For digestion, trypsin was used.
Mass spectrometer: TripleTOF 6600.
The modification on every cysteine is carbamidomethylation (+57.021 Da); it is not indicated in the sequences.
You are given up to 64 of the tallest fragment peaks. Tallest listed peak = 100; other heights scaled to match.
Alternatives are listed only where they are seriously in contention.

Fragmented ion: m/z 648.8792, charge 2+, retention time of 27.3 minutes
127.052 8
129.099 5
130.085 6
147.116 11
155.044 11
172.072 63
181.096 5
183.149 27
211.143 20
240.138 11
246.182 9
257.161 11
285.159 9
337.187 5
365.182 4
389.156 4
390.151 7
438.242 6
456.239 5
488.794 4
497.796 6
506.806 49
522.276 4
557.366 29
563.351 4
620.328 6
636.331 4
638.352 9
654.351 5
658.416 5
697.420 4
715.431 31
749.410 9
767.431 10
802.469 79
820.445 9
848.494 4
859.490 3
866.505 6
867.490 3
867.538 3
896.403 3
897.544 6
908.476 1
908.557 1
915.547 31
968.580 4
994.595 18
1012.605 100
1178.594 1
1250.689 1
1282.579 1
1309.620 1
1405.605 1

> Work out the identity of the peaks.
[(130.085, "y1-NH3"), (147.116, "y1"), (155.044, "b2-NH3"), (172.072, "b2"), (183.149, "internal-LP-CO"), (211.143, "internal-LP"), (246.182, "y2"), (257.161, "a3"), (285.159, "b3"), (365.182, "b4-NH3"), (497.796, "y10-H2O++"), (506.806, "y10++"), (557.366, "y5"), (563.351, "y11++"), (658.416, "y6"), (697.420, "y7-H2O"), (715.431, "y7"), (802.469, "y8"), (897.544, "y9-H2O"), (915.547, "y9"), (994.595, "y10-H2O"), (1012.605, "y10")]

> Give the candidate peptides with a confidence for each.
GNLPLSGTPTIVK
Posterior probability: 0.99
Alternative assignments: none close

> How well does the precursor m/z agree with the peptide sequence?
Against the calculated m/z of 648.8797, the error is -0.8 ppm.

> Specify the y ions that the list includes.
y1, y2, y5, y6, y7, y8, y9, y10 and y11.

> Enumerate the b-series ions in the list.
b2 and b3.

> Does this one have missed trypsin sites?
The peptide contains none.